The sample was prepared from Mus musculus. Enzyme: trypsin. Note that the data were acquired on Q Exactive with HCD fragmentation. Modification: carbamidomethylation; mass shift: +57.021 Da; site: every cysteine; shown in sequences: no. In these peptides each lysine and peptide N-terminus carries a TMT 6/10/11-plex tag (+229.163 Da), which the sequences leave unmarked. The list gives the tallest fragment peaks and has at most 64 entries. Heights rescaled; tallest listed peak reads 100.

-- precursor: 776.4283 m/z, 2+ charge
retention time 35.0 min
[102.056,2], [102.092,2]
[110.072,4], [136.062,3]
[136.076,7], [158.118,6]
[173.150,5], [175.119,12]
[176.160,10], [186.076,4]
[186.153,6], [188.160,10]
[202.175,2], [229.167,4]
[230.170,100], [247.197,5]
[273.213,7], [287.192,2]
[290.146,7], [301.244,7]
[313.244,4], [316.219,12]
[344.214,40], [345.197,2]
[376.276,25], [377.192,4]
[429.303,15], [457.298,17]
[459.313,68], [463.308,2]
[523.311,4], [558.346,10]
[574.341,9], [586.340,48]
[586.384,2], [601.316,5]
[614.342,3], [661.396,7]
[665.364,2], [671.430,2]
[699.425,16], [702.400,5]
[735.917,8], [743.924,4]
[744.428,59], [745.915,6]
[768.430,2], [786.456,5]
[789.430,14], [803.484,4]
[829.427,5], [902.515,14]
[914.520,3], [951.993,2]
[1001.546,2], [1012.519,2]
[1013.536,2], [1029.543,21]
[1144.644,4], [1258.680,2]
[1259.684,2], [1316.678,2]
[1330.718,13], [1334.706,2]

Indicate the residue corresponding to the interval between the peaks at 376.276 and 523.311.
Gap: 147.035 | Match: methionine (M) with oxidation | Residue mass: 147.035

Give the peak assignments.
376.276 y1 +K; 523.311 y2 +M(+15.99); 344.214 b1 +N; 457.298 b2 +L; 586.340 b3 +E; 699.425 b4 +L; 786.456 b5 +S; 914.520 b6 +Q; 1029.543 b7 +D; 459.313 y2-CH4SO; 574.341 y3-CH4SO; 702.400 y4-CH4SO; 789.430 y5-CH4SO; 902.515 y6-CH4SO; 1144.644 y8-CH4SO; 1012.519 b7-NH3; 316.219 a1; 429.303 a2; 558.346 a3; 671.430 a4; 1001.546 a7; 744.428 prec-CH4SO^2+; 102.056 imm. E; 230.170 whole tag

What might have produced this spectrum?
NLELSQDM(+15.99)K
Confidence: 0.99
Not ruled out: none found

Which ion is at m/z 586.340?
The annotation at m/z 586.340 is b3, which stands for the first 3 residues (NLE), charge 1+.

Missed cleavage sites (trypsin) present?
None.